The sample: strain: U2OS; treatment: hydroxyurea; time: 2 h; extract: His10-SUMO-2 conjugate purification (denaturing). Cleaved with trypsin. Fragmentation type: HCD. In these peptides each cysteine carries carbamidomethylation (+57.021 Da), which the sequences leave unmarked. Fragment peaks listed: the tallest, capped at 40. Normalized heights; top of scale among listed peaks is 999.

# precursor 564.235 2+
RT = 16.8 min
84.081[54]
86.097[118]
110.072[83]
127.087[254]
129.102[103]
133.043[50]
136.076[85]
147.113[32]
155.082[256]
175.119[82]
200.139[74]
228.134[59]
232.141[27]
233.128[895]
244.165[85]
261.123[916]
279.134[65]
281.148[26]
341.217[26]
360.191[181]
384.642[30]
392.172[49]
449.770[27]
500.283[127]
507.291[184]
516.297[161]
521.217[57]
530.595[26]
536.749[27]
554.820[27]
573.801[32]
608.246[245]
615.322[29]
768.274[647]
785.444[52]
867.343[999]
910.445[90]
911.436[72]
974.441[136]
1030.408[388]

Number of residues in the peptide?
The peptide is 9 residues long.

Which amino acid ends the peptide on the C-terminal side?
R, that is, arginine.

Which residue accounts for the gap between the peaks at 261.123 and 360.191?
A residue mass of 99.068, that of valine (V), matches the observed gap of 99.068.

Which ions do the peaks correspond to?
| m/z | ion |
|---|---|
| 133.04 | imm(C(cam)) |
| 136.08 | imm(Y) |
| 175.12 | y1 |
| 232.14 | y2 |
| 233.13 | a2 |
| 261.12 | b2 |
| 360.19 | b3 |
| 384.64 | y6++ |
| 392.17 | y3 |
| 521.22 | y4 |
| 608.25 | y5 |
| 768.27 | y6 |
| 867.34 | y7 |
| 1030.41 | y8 |

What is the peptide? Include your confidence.
1. PYVCSECGR (near certain, 99%)

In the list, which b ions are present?
b2 and b3.

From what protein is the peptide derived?
Zinc finger protein 343 (ZNF343, Q6P1L6), residues 296 to 304 (other genes whose proteins hold it: 2).

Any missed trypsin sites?
None present.

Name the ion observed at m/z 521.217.
Peak m/z 521.217 -> y4: the last 4 residues (ECGR), charge 1+.